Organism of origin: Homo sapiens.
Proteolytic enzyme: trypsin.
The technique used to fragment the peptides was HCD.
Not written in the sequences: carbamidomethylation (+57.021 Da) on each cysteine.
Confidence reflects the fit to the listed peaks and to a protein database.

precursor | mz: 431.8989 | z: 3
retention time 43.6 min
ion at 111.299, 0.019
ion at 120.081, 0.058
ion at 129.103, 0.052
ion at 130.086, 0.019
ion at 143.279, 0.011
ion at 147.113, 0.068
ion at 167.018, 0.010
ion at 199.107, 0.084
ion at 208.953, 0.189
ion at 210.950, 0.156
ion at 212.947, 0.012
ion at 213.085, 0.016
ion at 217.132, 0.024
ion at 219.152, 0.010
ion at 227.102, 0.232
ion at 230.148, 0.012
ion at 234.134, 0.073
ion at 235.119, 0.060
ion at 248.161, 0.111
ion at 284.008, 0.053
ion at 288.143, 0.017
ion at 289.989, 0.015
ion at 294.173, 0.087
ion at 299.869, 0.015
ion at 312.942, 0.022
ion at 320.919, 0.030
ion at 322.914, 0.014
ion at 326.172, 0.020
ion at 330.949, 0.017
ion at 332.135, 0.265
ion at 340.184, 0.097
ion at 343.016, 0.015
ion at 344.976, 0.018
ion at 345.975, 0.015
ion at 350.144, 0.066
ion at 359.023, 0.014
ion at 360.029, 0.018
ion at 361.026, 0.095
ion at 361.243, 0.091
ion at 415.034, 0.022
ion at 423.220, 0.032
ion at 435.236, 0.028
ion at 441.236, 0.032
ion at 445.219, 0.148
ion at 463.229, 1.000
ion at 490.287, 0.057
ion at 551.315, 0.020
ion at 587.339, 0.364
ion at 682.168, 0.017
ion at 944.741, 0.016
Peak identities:
- b4, 463.229
- y5, 587.339
- b3-H2O, 332.135
- PE internal, 227.102
- b4-H2O, 445.219
- y2, 248.161
- PEI internal, 340.184
- y3, 361.243
- y5^2, 294.173
- PE-CO internal, 199.107
- y1, 147.113
- b3, 350.144
- b2, 235.119
- imm. F, 120.081
- y4, 490.287
- y1-H2O, 129.103
- PDLP internal, 423.220
- PEIT internal, 441.236
- a4, 435.236
- PDL internal, 326.172
- y1-NH3, 130.086
- PD internal, 213.085
- y2-H2O, 230.148
Proposed peptide: HPDLPFPEITK
Certainty: 0.99
Modifications: none; Formula: C61H92N14O17; Intensity explained: 76%; Backbone bonds with an ion: 8 of 10; Protein: SWI/SNF-related matrix-associated actin-dependent regulator of chromatin subfamily E member 1-related (HMG20B, Q9P0W2); Species: Homo sapiens; Precursor neutral mass: 1292.675 Da